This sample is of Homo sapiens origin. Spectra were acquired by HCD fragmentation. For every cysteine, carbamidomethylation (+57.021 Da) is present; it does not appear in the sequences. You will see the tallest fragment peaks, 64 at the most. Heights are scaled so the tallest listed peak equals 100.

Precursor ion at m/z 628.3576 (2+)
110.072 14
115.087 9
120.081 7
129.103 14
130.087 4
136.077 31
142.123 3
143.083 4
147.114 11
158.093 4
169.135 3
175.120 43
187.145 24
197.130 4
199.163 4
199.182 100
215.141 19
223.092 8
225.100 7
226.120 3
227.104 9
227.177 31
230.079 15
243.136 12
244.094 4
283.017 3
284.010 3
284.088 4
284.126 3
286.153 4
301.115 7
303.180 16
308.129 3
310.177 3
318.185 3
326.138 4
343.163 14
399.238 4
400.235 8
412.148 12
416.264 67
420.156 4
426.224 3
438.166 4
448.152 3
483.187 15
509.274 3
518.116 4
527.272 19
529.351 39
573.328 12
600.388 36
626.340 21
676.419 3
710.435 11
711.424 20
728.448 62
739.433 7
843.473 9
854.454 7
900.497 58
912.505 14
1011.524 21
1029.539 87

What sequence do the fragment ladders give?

The precursor ion at m/z 628.3576 carries charge 2+, so its neutral mass is 1254.701 Da.

y ladder as read from the C-terminus, with water plus a proton (19.018) as the base:
y1 175.120: +156.102 = R
y2 303.180: +128.060 = Q
y3 416.264: +113.084 = L/I
y4 529.351: +113.087 = L/I
y5 600.388: +71.037 = A
y6 728.448: +128.060 = Q
y7 843.473: +115.025 = D
y8 900.497: +57.024 = G
y9 1029.539: +129.042 = E
Going from the last y ion to the whole peptide (MH+): 226.17 = a mass that would fit L/I + L/I

Together the steps give {226.17}EGDQALLQR, with each open stretch written as its mass. L is written for L/I.

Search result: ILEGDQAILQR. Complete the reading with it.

226.17 = IL (calculated 226.168)
Peptide mass: 1254.693 Da (calculated).

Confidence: high
Labelled peaks: 158.093: y1-NH3; 175.120: y1; 199.182: a2; 215.141: LE-CO internal; 227.177: b2; 243.136: LE internal; 244.094: DQ internal; 286.153: y2-NH3; 301.115: GDQ internal; 303.180: y2; 399.238: y3-NH3; 416.264: y3; 529.351: y4; 600.388: y5; 711.424: y6-NH3; 728.448: y6; 843.473: y7; 900.497: y8; 1011.524: y9-H2O; 1029.539: y9